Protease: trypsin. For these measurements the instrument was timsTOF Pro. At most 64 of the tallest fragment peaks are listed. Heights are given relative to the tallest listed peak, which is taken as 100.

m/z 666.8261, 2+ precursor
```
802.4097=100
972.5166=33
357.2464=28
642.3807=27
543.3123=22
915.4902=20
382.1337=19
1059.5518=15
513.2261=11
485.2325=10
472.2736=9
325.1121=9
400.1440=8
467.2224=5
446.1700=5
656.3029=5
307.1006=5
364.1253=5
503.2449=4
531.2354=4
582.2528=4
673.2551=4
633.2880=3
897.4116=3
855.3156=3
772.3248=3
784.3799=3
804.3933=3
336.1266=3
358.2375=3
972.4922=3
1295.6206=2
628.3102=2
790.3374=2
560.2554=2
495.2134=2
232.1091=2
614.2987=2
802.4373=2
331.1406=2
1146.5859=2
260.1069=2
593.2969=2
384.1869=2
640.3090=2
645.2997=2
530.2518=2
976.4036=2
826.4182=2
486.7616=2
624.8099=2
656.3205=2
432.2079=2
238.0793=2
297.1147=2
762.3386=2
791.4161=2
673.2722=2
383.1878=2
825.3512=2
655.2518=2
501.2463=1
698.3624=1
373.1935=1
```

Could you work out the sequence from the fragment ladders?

The uncharged mass of the precursor at m/z 666.8261 (2+) is 1331.638 Da.

y ladder from the C-terminus, baseline water + proton = 19.018:
y 357.2464: +338.2286 = a gap that this step does not resolve
y 472.2736: +115.0272 = D
y 543.3123: +71.0387 = A
y 642.3807: +99.0684 = V
y 802.4097: +160.0290 = C(+57.02)
y 915.4902: +113.0805 = L/I
y 972.5166: +57.0264 = G
y 1059.5518: +87.0352 = S
y 1146.5859: +87.0341 = S
Last y -> MH+ (whole peptide): 186.06 = a gap consistent with A + D, or E + G

Start at 1.007 (a proton) and follow the b series from the N-terminus:
b 531.2354: +530.2281 = a gap that this step does not resolve
b 790.3374: +259.1020 = a gap consistent with C(+57.02) + V, or M + Q
b 976.4036: +186.0662 = a gap consistent with W, or A + D, or E + G
Final b -> MH+ less water: 338.23 = a gap that this step does not resolve

Together the steps give {186.06}SSGLC(cam)VAD{338.2286}, with each open stretch written as its mass. L stands for leucine or isoleucine, which have the same mass.

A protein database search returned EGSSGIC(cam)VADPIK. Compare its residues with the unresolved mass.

EG accounts for the 186.06 gap (calc. 186.064).
PIK accounts for the 338.2286 gap (calc. 338.232).
The whole peptide comes to 1331.639 Da, against 1331.638 measured.

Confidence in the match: 99%
Identified fragments: 357.2464 -> y3; 472.2736 -> y4; 543.3123 -> y5; 642.3807 -> y6; 802.4097 -> y7; 915.4902 -> y8; 972.5166 -> y9; 486.7616 -> y9++; 1059.5518 -> y10; 1146.5859 -> y11; 531.2354 -> b6; 790.3374 -> b8; 976.4036 -> b10; 593.2969 -> y12-H2O++; 400.1440 -> b5-H2O; 513.2261 -> b6-H2O; 673.2551 -> b7-H2O; 772.3248 -> b8-H2O; 503.2449 -> a6; 762.3386 -> a8; 232.1091 -> internal C(cam)V-CO; 260.1069 -> internal C(cam)V; 331.1406 -> internal GIC(cam); 446.1700 -> internal C(cam)VAD